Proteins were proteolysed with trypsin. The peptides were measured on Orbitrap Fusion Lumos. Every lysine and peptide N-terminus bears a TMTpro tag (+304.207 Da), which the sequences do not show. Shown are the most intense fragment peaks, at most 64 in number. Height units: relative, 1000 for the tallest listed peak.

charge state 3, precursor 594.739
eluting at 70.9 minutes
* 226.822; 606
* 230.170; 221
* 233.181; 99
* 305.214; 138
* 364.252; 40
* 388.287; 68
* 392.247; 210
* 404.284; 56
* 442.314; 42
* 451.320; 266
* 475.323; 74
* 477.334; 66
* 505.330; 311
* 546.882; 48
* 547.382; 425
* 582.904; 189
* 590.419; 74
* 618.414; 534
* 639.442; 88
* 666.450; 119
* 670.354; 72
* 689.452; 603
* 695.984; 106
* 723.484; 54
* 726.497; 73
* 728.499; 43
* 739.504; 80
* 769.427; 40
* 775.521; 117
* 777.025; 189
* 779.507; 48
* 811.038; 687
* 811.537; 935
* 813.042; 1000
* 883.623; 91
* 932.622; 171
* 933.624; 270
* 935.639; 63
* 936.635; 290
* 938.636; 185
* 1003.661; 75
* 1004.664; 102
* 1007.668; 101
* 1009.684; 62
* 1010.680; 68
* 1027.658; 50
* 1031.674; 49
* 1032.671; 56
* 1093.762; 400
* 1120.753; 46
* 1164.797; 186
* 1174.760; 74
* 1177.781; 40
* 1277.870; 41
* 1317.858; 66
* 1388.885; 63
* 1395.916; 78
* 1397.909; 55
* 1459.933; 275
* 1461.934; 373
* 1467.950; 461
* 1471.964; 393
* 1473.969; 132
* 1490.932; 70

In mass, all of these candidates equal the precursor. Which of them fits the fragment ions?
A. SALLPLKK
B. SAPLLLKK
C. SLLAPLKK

(C)

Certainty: near certain, 99%
Peak labels: 451.320 -> y_1; 883.623 -> y_2; 442.314 -> y_2²⁺; 1093.762 -> y_4; 547.382 -> y_4²⁺; 1164.797 -> y_5; 582.904 -> y_5²⁺; 1277.870 -> y_6; 639.442 -> y_6²⁺; 695.984 -> y_7²⁺; 392.247 -> b_1; 505.330 -> b_2; 618.414 -> b_3; 689.452 -> b_4; 666.450 -> b_7²⁺; 364.252 -> a_1; 477.334 -> a_2; 590.419 -> a_3; 305.214 -> intact tag